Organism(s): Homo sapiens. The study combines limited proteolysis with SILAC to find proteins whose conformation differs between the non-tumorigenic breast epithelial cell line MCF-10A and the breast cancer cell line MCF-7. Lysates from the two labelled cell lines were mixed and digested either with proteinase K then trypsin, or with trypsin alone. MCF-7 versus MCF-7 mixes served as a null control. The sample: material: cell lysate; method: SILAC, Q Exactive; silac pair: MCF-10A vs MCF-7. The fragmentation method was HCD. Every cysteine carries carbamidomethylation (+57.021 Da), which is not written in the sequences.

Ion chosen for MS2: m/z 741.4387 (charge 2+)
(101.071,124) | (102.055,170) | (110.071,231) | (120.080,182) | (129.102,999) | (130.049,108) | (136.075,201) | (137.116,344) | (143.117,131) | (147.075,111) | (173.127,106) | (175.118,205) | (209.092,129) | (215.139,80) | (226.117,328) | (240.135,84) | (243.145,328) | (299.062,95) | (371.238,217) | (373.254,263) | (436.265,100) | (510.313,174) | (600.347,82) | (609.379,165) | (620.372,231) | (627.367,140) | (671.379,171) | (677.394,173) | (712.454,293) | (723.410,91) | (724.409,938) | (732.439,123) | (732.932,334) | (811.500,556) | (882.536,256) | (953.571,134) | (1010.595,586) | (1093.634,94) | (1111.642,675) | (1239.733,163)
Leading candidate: KNKTGAAPIIDVVR
Reliability: 99%
Modified residues: none | Monoisotopic mass: 1480.8726 Da | Error: -6.6 ppm | Bonds covered: 9 of 13 | Protein: Large ribosomal subunit protein uL15 (RPL27A, P46776) | Position in protein: 92-105 | Organism: Homo sapiens | Measured neutral mass: 1480.863 Da | Order taken from the database: P8-D11
Interpreted peaks: y1 at 175.118, b2-NH3 at 226.117, int. AAP at 240.135, b2 at 243.145, b3 at 371.238, y3 at 373.254, b6 at 600.347, y12^2 at 620.372, b7 at 671.379, y13^2 at 677.394, precursor-H2O^2 at 732.439, precursor-NH3^2 at 732.932, y7 at 811.500, y8 at 882.536, y9 at 953.571, y10 at 1010.595, y11-H2O at 1093.634, y11 at 1111.642, y12 at 1239.733